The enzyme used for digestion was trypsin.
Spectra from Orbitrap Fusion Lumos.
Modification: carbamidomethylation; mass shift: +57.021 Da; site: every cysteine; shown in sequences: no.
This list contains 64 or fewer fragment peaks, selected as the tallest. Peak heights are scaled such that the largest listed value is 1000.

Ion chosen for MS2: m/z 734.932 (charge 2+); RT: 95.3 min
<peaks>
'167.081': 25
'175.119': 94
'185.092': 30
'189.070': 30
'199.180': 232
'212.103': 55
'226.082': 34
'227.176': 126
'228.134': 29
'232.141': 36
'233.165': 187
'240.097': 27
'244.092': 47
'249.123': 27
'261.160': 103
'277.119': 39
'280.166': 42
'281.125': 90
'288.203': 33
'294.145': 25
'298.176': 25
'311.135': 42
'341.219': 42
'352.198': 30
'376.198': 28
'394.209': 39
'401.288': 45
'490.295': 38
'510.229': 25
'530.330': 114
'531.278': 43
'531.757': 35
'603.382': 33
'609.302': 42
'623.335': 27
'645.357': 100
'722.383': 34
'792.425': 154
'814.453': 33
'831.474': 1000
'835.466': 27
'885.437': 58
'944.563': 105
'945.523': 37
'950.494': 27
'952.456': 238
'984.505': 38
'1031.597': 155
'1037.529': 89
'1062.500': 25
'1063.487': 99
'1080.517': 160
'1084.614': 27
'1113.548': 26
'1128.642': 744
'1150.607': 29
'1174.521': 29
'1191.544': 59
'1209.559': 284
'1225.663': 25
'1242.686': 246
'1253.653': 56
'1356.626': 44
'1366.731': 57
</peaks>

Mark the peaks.
y1: 175.12
y2: 288.20
y4: 490.30
y5: 603.38
y7: 831.47
y8: 944.56
y9: 1031.60
y10: 1128.64
y11: 1242.69
b2: 227.18
b3: 341.22
y7-NH3: 814.45
y11-NH3: 1225.66
a2: 199.18
int(PS-H2O): 167.08
int(PS): 185.09
int(NP): 212.10
int(IN): 228.13
int(PSL-H2O): 280.17
int(PSL): 298.18

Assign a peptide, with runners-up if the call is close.
LINPSLPMLTTIR
How sure: 99%
Likely also present: LFEQCFDELIR, charge 2, m/z 735.36; its peaks: b2 261.16, y3 401.29, y4 530.33, y5 645.36, y6 792.43, y7 952.46, y8 1080.52, y9 1209.56, y10 1356.63